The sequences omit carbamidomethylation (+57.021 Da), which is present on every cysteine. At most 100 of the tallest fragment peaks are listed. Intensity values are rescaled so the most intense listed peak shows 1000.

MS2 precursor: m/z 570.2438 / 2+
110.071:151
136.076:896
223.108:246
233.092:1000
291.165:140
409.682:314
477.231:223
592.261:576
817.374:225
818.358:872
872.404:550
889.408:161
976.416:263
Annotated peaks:
y3 +SGK: 291.165
y5 +GE: 477.231
y6 +N[+0.9840]: 592.261
y8 +PE: 818.358
y8^2+: 409.682
y10 +SA: 976.416
b2-H2O: 233.092
a2: 223.108
Imm-Y: 136.076
Best match: YSAPEN[+0.9840]GESGK [very high, 98%]
PTMs: deamidation on N6 | Theoretical neutral mass: 1138.4778 Da | Intensity explained: 81% | Bond coverage: 5 of 10 | Observed mass: 1138.473 Da

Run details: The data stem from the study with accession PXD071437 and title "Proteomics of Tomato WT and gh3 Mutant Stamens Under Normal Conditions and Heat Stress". The sample was obtained from Solanum lycopersicum. Recorded for this sample: strain: Micro-Tom; material: stamens from 10 mm floral buds. The proteins had been digested by trypsin. Data were collected on Q Exactive.